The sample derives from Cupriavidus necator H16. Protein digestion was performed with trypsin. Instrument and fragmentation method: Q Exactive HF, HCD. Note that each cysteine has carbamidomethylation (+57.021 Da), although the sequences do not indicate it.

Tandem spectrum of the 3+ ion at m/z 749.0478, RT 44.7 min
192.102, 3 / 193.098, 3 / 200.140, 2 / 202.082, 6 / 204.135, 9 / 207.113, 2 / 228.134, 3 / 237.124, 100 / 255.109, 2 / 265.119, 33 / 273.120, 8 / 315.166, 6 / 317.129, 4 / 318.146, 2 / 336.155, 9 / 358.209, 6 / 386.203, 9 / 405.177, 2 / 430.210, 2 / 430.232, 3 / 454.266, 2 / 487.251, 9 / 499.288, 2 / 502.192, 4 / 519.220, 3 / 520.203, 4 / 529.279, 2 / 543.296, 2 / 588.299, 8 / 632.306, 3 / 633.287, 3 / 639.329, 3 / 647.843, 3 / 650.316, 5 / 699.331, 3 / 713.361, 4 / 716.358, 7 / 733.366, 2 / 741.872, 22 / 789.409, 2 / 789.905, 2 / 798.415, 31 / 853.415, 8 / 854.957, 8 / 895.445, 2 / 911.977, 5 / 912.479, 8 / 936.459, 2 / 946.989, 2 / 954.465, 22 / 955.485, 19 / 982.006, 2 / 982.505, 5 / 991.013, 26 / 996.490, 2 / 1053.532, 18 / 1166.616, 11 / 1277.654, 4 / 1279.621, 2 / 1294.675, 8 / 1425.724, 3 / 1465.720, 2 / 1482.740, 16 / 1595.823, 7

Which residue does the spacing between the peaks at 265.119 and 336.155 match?
Gap of 71.036 observed, consistent with residue mass 71.037 for alanine (A).

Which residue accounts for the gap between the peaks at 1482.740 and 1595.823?
Here the gap is 113.083, a match for leucine or isoleucine (L/I) with its residue mass of 113.084.

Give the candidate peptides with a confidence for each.
1. TYASNILGMQLVTHQTGPEGK, probability 0.99

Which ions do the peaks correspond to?
200.140: internal NI-CO, 202.082: internal SN, 204.135: y2, 228.134: internal NI, 237.124: a2, 255.109: internal ASN-H2O, 265.119: b2, 273.120: internal ASN, 315.166: y3-H2O, 317.129: internal GMQ, 318.146: b3-H2O, 336.155: b3, 386.203: internal ASNI, 405.177: b4-H2O, 430.210: internal LGMQ, 430.232: y4, 487.251: y5, 519.220: b5-H2O, 520.203: b5-NH3, 588.299: y6, 632.306: b6-H2O, 633.287: b6-NH3, 639.329: y12-NH3++, 647.843: y12++, 650.316: b6, 699.331: y7-NH3, 713.361: y13++, 716.358: y7, 733.366: y14-NH3++, 741.872: y14++, 789.409: y15-H2O++, 789.905: y15-NH3++, 798.415: y15++, 853.415: y8, 854.957: y16++, 911.977: y17++, 912.479: y17++ 13C, 936.459: y9-H2O, 946.989: y18-NH3++, 954.465: y9, 982.006: y19-H2O++, 982.505: y19-NH3++, 991.013: y19++, 1053.532: y10, 1166.616: y11, 1277.654: y12-NH3, 1294.675: y12, 1425.724: y13, 1465.720: y14-NH3, 1482.740: y14, 1595.823: y15

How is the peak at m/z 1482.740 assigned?
m/z 1482.740 represents y14, namely the last 14 residues (GMQLVTHQTGPEGK), charge 1+.

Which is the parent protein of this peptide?
Succinate--CoA ligase [ADP-forming] subunit beta (sucC, Q0KE75), residues 71 to 91.

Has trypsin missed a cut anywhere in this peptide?
The peptide contains none.

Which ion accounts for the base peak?
The ion a2 accounts for m/z 237.124: the first 2 residues (TY), charge 1+, minus CO.